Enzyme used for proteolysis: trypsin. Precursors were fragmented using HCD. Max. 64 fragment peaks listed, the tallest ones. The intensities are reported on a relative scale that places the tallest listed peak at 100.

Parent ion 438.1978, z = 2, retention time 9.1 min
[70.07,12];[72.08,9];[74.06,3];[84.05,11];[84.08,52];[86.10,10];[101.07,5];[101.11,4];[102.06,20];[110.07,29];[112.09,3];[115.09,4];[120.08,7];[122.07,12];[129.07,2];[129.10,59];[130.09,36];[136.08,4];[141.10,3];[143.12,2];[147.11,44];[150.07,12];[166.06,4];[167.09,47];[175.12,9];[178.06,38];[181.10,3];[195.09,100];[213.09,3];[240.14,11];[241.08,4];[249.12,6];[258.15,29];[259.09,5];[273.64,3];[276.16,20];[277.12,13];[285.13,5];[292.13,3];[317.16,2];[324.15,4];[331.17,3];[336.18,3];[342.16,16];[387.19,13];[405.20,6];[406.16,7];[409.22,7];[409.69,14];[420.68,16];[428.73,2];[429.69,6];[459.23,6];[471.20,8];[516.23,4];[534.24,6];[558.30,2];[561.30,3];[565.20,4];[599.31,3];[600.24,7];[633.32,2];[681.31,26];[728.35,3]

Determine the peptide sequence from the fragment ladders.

A neutral mass of 874.381 Da follows from the precursor at m/z 438.1978 with charge 2+.

y series from the C-terminal end, starting value H2O + H+ (19.018):
y1 147.11: +128.09 = K
y2 276.16: +129.05 = E
y3 405.20: +129.04 = E
y4 534.24: +129.04 = E
y5 681.31: +147.07 = F
Difference between MH+ and the last y ion: 194.08 = possibly G + H (order not shown)

b ladder, read from the N-terminal end, beginning with a proton (1.007):
b2 195.09: +194.08 = possibly G + H (order not shown)
b3 342.16: +147.07 = F
b4 471.20: +129.04 = E
What is left from the last b ion to MH+ less water: 386.18 = a gap of unknown composition

The steps fix (194.08 Da)FEEEK, where a mass stands for residues that they leave open.

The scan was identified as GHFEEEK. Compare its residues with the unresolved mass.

- GH: calculated 194.080, observed 194.08
Calculated mass 874.382 Da; observed 874.381 Da.

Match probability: 0.99
What each peak is: 147.11 (y1) | 276.16 (y2) | 405.20 (y3) | 534.24 (y4) | 681.31 (y5) | 409.69 (y6 2+) | 195.09 (b2) | 342.16 (b3) | 471.20 (b4) | 129.10 (y1-H2O) | 130.09 (y1-NH3) | 258.15 (y2-H2O) | 387.19 (y3-H2O) | 516.23 (y4-H2O) | 324.15 (b3-H2O) | 167.09 (a2) | 241.08 (internal-EE-H2O) | 249.12 (internal-FE-CO) | 259.09 (internal-EE) | 277.12 (internal-FE) | 285.13 (internal-HF) | 406.16 (internal-FEE) | 84.05 (imm E-H2O) | 84.08 (imm K-NH3) | 101.11 (imm K) | 102.06 (imm E) | 110.07 (imm H) | 120.08 (imm F)